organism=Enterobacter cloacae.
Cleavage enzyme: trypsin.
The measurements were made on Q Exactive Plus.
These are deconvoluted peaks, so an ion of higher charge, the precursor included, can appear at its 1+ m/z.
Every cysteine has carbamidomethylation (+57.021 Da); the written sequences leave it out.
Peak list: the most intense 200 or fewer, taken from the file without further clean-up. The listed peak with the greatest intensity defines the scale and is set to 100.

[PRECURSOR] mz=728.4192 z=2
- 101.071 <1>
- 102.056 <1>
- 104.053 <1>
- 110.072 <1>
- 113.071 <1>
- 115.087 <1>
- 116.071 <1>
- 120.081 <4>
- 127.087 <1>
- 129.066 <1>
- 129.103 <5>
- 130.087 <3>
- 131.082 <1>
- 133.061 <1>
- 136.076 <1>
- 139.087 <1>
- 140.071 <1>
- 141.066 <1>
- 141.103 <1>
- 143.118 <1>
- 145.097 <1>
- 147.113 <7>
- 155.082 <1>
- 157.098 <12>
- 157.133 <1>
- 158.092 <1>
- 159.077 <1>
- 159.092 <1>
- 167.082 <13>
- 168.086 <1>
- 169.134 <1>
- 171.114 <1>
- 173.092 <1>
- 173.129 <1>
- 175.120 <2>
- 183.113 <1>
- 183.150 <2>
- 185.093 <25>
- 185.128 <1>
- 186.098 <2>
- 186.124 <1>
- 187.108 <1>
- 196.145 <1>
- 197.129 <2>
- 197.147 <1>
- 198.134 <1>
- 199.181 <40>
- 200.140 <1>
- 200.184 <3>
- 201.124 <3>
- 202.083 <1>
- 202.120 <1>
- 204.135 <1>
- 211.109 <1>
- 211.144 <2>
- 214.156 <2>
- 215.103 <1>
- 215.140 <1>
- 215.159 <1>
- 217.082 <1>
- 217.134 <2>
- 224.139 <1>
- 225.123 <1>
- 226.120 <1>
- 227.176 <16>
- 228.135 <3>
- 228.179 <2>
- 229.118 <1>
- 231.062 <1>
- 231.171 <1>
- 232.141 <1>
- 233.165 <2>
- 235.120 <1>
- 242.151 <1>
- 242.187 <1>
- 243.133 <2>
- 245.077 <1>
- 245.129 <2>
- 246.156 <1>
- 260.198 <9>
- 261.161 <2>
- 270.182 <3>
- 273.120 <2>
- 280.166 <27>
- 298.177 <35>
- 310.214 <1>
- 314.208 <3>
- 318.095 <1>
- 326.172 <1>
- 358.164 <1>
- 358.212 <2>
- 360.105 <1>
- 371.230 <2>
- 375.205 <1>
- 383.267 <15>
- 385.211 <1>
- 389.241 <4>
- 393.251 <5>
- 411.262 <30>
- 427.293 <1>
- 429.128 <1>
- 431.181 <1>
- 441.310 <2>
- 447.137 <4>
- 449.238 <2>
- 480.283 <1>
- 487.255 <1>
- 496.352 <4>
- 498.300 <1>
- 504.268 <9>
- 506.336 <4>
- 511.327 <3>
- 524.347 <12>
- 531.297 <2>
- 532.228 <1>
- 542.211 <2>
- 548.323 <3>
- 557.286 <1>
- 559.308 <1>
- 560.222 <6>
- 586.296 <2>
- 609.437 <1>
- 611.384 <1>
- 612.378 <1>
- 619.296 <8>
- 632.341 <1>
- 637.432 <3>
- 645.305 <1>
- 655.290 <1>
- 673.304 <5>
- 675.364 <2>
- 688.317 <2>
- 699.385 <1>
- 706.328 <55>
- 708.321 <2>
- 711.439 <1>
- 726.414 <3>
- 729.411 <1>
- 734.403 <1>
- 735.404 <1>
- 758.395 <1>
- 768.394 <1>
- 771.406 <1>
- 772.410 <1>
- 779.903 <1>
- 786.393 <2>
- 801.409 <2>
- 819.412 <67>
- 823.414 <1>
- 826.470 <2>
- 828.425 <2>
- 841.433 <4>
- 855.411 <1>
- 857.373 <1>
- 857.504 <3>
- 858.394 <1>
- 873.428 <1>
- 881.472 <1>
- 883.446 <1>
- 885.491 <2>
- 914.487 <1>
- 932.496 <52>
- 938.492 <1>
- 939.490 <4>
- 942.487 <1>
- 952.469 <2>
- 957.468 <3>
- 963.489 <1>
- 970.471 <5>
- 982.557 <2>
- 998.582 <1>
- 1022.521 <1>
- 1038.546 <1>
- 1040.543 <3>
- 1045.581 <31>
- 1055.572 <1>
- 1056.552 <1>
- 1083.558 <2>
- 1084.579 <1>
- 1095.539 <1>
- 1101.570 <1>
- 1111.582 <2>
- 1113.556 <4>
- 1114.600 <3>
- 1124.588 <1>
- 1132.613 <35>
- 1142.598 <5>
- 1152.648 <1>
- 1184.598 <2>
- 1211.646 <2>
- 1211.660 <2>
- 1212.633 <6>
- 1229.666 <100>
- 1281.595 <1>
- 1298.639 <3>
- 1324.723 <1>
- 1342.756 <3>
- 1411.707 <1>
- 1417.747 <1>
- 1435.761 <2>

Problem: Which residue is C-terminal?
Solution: That is lysine (K).

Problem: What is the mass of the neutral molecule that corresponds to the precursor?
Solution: In daltons, 1454.824, from (m/z − 1.00728) × 2.

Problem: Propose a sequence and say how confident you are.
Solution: LLPSLLISDDELK, 0.99

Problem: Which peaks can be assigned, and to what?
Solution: 147.113 -> y_1, 260.198 -> y_2, 389.241 -> y_3, 504.268 -> y_4, 619.296 -> y_5, 706.328 -> y_6, 819.412 -> y_7, 932.496 -> y_8, 1045.581 -> y_9, 1132.613 -> y_10, 1229.666 -> y_11, 1342.756 -> y_12, 227.176 -> b_2, 411.262 -> b_4, 524.347 -> b_5, 637.432 -> b_6, 129.103 -> y_1-H2O, 130.087 -> y_1-NH3, 242.187 -> y_2-H2O, 371.230 -> y_3-H2O, 688.317 -> y_6-H2O, 914.487 -> y_8-H2O, 1114.600 -> y_10-H2O, 1211.646 -> y_11-H2O, 1212.633 -> y_11-NH3, 393.251 -> b_4-H2O, 506.336 -> b_5-H2O, 199.181 -> a_2, 383.267 -> a_4, 496.352 -> a_5, 609.437 -> a_6, 157.098 -> int(PS-CO), 167.082 -> int(PS-H2O), 173.129 -> int(SL-CO), 183.113 -> int(SL-H2O), 183.150 -> int(LP-CO), 185.093 -> int(PS), 201.124 -> int(SL), 211.144 -> int(LP), 215.140 -> int(EL-CO), 217.082 -> int(DE-CO), 225.123 -> int(EL-H2O), 231.062 -> int(DD), 243.133 -> int(EL), 245.077 -> int(DE), 280.166 -> int(LPS-H2O), 298.177 -> int(LPS), 314.208 -> int(SLL), 318.095 -> int(SDD), 358.164 -> int(DEL), 360.105 -> int(DDE), 427.293 -> int(SLLI), 431.181 -> int(ISDD), 447.137 -> int(SDDE), 102.056 -> imm(E), 168.086 -> int(PS-H2O) M+1, 186.098 -> int(PS) M+1, 200.184 -> a_2 M+1, 228.179 -> b_2 M+1

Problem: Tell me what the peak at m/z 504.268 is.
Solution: Assignment for m/z 504.268: y_4, i.e. the last 4 residues (DELK), charge 1+.

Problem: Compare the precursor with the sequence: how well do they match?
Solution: That is an error of +0.4 ppm, since the calculated m/z is 728.4189.

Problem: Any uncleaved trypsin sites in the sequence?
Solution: There are none.